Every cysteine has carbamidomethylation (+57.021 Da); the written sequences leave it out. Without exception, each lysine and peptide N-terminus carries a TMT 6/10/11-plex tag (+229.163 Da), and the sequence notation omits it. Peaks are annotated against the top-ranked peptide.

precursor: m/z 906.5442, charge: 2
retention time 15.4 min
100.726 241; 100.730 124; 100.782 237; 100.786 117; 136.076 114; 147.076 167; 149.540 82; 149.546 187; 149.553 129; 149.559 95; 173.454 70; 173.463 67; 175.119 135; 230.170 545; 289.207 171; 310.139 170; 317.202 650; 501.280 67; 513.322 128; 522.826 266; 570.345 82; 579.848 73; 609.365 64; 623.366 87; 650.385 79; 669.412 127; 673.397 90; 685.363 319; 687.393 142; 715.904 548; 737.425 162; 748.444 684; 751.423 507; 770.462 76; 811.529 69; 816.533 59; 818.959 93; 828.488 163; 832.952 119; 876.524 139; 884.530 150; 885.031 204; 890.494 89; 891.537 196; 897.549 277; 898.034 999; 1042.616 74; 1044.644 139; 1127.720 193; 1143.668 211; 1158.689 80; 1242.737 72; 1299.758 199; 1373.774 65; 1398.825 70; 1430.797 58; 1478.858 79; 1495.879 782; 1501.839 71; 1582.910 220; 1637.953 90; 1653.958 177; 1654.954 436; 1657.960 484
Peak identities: 175.119 (y1+ +R), 501.280 (y4+ +PQT), 685.363 (y6+ +PS), 1042.616 (y7+ +K), 1143.668 (y8+ +T), 1242.737 (y9+ +V), 1299.758 (y10+ +G), 650.385 (y10++), 1398.825 (y11+ +V), 1495.879 (y12+ +P), 748.444 (y12++), 317.202 (b1+ +S), 513.322 (b3+ +PV), 570.345 (b4+ +G), 669.412 (b5+ +V), 770.462 (b6+ +T), 1127.720 (b7+ +K), 1637.953 (b12+), 1478.858 (y12-NH3+), 289.207 (a1+), 898.034 (precursor-NH3++), 811.529 (internal-PVGVTK), 230.170 (tag ion)
Putative peptide: SPVGVTKPSPQTR
Probability correct: 99%
PTMs: only the fixed ones
Formula: C74[13C]8H140N20[15N]2O23
Theoretical neutral mass: 1811.0671 Da
Precursor mass error: +3.7 ppm
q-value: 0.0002
Protein match: IQ domain-containing protein N (IQCN, Q9H0B3)
Position in protein: 484-496
Organism: Homo sapiens

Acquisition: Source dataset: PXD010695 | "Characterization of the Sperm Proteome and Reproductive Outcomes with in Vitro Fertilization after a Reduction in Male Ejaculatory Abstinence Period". The sample was taken from Homo sapiens. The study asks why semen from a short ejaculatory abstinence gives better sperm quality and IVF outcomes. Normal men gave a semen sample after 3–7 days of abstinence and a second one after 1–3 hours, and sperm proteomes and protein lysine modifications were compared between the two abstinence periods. Experimental condition: material: sperm from semen; clinical group: normal. The protein sample was treated with trypsin for digestion. Measured on Orbitrap Fusion (HCD).